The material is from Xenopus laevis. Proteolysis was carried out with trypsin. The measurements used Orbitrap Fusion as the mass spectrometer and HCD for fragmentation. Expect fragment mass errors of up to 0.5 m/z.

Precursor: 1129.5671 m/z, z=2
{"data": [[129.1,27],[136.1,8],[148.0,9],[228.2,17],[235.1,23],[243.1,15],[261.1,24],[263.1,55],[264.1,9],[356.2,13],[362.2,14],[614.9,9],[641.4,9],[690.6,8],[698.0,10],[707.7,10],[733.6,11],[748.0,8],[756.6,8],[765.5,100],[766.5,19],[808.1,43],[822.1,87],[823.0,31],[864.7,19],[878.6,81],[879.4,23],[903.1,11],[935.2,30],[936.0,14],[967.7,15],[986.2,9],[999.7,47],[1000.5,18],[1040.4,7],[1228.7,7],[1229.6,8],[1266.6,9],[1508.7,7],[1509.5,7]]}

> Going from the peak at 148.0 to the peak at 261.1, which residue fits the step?
The difference is 113.1, which corresponds to leucine or isoleucine (L/I), residue mass 113.1.

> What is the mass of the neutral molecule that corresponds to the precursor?
That works out to 2257.120 Da: (m/z − 1.00728) × 2.

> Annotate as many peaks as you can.
148.0 y1 +E, 261.1 y2 +I, 263.1 b2 +VY, 362.2 b3 +V, 986.2 b8, 1228.7 b10 +LE, 614.9 b10²⁺, 707.7 b12²⁺ +GE, 765.5 b13²⁺ +D, 822.1 b14²⁺ +L, 878.6 b15²⁺ +L, 935.2 b16²⁺ +L, 999.7 b17²⁺ +E, 243.1 y2-H2O, 235.1 a2, 136.1 immonium Y

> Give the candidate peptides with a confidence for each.
VYVKPDM[Oxidation]HLEGEDLLLEIE (prob. 99%)